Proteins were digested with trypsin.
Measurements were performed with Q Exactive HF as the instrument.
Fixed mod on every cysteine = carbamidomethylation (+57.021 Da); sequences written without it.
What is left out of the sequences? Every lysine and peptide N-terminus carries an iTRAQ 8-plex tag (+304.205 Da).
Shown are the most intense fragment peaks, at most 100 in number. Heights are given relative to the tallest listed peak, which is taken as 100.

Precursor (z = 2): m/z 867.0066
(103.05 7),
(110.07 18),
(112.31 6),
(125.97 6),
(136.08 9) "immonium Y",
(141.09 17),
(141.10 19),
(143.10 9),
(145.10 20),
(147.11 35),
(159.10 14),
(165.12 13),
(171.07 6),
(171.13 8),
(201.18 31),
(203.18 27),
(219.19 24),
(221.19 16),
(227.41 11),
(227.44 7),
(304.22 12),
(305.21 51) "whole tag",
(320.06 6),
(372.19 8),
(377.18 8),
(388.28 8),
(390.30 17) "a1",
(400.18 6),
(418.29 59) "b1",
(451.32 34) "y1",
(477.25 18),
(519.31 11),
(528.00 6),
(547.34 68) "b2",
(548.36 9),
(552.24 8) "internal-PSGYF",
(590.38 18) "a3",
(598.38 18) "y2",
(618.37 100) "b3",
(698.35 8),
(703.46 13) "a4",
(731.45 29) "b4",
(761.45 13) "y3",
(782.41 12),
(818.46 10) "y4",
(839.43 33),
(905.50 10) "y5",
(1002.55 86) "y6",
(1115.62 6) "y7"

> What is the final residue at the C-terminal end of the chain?
Lysine (K).

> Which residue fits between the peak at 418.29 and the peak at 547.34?
Peak-to-peak difference 129.05; matches glutamate (E), residue mass 129.04.

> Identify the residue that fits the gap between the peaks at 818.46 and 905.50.
Gap of 87.04 observed, consistent with residue mass 87.03 for serine (S).

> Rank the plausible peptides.
  IEAIPSGYFK (confidence 99%)